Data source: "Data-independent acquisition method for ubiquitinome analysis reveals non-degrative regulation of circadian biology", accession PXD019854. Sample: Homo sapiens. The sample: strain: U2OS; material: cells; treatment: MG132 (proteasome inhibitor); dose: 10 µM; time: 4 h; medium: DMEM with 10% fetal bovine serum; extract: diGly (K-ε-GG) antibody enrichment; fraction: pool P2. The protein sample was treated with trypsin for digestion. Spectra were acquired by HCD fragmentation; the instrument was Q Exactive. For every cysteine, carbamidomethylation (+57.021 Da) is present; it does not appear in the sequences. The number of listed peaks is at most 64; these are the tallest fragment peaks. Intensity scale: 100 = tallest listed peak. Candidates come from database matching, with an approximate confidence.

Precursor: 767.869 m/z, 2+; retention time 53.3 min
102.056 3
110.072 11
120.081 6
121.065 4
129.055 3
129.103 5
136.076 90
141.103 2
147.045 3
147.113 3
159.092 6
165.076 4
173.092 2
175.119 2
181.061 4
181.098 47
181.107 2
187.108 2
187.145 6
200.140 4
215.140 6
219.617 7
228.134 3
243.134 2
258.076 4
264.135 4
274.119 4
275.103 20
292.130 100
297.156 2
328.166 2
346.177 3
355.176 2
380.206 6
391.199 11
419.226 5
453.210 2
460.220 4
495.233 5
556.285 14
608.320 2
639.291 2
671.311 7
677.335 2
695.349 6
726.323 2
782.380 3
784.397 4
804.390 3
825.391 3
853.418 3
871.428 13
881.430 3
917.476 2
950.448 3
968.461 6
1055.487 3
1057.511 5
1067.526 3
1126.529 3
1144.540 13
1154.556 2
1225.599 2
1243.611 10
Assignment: YQVSWSLDHK[GG]SA, 0.99
Mods: a diglycine remnant of ubiquitin on K10
Formula: C68H99N19O22
Calculated mass: 1533.7212 Da
Bond coverage: 8 of 11
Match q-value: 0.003
Taxon: Homo sapiens
Measured neutral mass: 1533.723 Da
Interpreted peaks: y3+ (419.226), y4+ (556.285), y5+ (671.311), y6+ (784.397), y7+ (871.428), y8+ (1057.511), y9+ (1144.540), y10+ (1243.611), b2+ (292.130), b3+ (391.199), y7-H2O+ (853.418), y9-H2O+ (1126.529), y10-H2O+ (1225.599), y11-H2O++ (677.335), b2-H2O+ (274.119), b2-NH3+ (275.103), b4-H2O+ (460.220), a2+ (264.135), int VS (187.108), int QV-CO (200.140), int QV (228.134), int HK[GG] (380.206), int SLDH (453.210), int DHK[GG] (495.233), int LDHK[GG] (608.320), immonium H (110.072), immonium Y (136.076), immonium W (159.092)